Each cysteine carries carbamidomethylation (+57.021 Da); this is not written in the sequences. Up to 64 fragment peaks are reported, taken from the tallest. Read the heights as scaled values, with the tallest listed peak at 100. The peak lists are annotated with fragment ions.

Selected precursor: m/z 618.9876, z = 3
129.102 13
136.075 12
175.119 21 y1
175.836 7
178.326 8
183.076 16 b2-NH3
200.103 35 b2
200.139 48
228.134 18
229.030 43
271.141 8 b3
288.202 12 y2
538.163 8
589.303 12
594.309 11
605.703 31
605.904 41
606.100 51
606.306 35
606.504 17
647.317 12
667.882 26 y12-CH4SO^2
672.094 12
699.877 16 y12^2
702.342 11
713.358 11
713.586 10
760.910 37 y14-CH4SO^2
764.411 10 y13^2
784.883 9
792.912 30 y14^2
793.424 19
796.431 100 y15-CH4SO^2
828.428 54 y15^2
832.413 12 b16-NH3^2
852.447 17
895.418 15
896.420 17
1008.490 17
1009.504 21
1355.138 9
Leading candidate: AQAGEGVRPSPM[+15.9949]QLELR (very likely)
Elemental formula: C77H131N25O26S
Calculated mass: 1853.9418 Da
Error: -0.4 ppm
Intensity explained: 41%
Cleavages seen: 6 of 16
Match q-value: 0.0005
Protein match: Pyridoxal kinase (PDXK, O00764)
Organism: Homo sapiens

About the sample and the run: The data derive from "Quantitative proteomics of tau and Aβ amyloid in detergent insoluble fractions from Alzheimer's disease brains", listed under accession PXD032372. The origin of the sample is Homo sapiens. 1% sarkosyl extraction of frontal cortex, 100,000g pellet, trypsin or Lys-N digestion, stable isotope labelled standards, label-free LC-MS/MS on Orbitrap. The protein sample was treated with trypsin for digestion. Data were collected with HCD fragmentation on Orbitrap Eclipse.